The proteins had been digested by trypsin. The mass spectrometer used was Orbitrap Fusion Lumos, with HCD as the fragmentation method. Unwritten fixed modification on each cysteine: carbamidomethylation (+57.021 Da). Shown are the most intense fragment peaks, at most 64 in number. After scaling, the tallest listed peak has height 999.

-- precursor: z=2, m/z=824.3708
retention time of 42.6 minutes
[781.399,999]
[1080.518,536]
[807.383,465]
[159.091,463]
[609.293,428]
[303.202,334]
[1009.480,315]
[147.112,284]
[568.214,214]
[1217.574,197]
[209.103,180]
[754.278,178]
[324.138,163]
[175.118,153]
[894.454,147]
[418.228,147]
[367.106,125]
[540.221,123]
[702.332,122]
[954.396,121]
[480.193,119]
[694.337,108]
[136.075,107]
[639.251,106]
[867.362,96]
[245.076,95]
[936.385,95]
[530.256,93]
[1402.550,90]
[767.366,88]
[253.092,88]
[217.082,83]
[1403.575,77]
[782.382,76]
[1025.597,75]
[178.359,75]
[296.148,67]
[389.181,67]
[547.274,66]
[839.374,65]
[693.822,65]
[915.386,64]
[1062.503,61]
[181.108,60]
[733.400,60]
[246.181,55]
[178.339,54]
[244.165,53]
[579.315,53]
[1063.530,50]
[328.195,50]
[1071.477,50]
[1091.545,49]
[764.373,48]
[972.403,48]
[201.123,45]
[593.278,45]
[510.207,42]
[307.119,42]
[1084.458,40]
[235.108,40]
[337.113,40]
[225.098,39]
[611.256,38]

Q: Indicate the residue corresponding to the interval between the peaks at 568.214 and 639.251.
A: Between the peaks lies a gap of 71.037, matching alanine (A), for which the residue mass is 71.037.

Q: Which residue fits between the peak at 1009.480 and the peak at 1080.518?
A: With a residue mass of 71.037, alanine (A) matches the gap of 71.038.

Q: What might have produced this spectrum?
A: DEWHADLSFEDGVK (prob. 0.99)

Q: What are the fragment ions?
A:
y10 1080.52
imm(W) 159.09
y11 2+ 609.29
y3 303.20
y9 1009.48
y1 147.11
b4 568.21
y11 1217.57
HA internal 209.10
b6 754.28
y8 894.45
y4 418.23
a4 540.22
y12 2+ 702.33
b8 954.40
y6 694.34
b5 639.25
b7 867.36
b2 245.08
b8-H2O 936.39
b12 1402.55
a2 217.08
y5 547.27
y12-NH3 2+ 693.82
y10-H2O 1062.50
HA-CO internal 181.11
y2 246.18
LS internal 201.12
WHAD internal 510.21
SF internal 235.11
a5 611.26

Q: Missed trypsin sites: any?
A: Zero.